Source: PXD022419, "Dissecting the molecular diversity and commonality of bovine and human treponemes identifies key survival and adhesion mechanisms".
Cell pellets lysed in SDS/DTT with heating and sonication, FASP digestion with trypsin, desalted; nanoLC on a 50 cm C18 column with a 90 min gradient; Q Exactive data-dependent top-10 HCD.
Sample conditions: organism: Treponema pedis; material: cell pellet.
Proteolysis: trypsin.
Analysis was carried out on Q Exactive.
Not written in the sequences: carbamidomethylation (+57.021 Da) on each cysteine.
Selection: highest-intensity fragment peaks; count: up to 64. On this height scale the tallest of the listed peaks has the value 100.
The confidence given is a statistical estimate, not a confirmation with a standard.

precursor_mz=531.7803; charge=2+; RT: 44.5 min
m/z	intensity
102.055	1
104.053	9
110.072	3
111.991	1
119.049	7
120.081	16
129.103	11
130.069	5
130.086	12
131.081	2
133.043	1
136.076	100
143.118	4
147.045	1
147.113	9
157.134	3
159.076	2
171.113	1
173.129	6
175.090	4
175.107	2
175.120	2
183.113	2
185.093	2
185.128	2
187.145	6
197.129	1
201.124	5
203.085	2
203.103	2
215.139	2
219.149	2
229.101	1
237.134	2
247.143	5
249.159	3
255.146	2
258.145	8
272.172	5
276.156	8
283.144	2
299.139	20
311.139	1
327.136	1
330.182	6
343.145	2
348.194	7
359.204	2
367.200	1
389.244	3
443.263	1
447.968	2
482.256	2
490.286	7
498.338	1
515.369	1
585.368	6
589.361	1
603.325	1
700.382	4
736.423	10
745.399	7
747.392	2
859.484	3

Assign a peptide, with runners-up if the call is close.
#1 YYFVTIEK [99%]

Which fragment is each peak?
immonium E 102.055; immonium F 120.081; y1-H2O 129.103; y1-NH3 130.086; immonium Y 136.076; y1 147.113; internal-VT-CO 173.129; internal-VT-H2O 183.113; internal-TI-CO 187.145; internal-TI-H2O 197.129; internal-VT 201.124; internal-TI 215.139; internal-FV-CO 219.149; y4-NH3++ 237.134; internal-FV 247.143; y2-H2O 258.145; y2 276.156; internal-YF-CO 283.144; a2 299.139; internal-YF 311.139; b2 327.136; internal-FVT-H2O 330.182; internal-FVT 348.194; y3 389.244; y4 490.286; y5 589.361; y6 736.423